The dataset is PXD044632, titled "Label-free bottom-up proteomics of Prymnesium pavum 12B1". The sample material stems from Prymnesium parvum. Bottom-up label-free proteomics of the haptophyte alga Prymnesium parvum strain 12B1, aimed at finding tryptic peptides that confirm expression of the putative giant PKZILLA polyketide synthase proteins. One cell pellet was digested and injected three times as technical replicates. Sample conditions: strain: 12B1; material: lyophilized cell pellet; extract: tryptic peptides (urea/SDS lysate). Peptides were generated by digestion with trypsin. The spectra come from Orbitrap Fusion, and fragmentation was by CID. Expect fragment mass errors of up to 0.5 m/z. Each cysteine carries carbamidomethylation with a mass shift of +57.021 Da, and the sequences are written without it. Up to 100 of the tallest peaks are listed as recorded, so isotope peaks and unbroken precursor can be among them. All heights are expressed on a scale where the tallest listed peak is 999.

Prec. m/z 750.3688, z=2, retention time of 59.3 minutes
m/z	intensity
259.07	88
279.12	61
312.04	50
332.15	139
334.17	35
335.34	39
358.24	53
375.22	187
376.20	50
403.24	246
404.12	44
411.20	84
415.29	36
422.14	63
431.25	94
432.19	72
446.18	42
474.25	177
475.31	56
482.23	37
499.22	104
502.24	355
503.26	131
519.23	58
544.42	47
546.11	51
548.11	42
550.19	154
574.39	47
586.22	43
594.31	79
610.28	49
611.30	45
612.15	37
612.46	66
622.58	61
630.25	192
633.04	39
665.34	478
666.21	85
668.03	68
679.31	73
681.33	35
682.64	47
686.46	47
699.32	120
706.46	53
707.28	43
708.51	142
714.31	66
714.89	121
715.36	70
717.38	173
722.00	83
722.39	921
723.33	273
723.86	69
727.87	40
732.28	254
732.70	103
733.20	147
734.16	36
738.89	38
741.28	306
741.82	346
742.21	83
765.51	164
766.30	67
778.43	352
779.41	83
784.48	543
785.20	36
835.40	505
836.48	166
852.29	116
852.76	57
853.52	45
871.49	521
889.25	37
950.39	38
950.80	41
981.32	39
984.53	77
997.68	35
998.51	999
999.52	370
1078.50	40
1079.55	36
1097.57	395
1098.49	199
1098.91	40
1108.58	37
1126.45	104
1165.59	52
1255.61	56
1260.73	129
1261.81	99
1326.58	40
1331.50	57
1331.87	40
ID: APAYVYIGDQSSTK
Confidence: very high
Theoretical neutral mass: 1498.7304 Da
Intensity explained: 53%
Backbone bonds with an ion: 9 of 13
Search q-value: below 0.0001
From protein: RNA helicase (AB1Y20_018395, A0AB34JN94)
Location: 634-647
Observed mass: 1498.723 Da
Annotated peaks: 335.34 is y3; 375.22 is a4; 403.24 is b4; 404.12 is b4 iso1; 422.14 is y4; 474.25 is a5; 502.24 is b5; 503.26 is b5 iso1; 550.19 is y5; 665.34 is y6 or b6; 714.89 is y13++; 722.39 is y7; 723.33 is y7 iso1; 741.82 is prec-H2O++; 778.43 is b7; 779.41 is b7 iso1; 835.40 is y8; 836.48 is y8 iso1; 950.39 is b9; 998.51 is y9; 999.52 is y9 iso1; 1078.50 is b10; 1097.57 is y10; 1098.49 is y10 iso1; 1165.59 is b11; 1260.73 is y11; 1261.81 is y11 iso1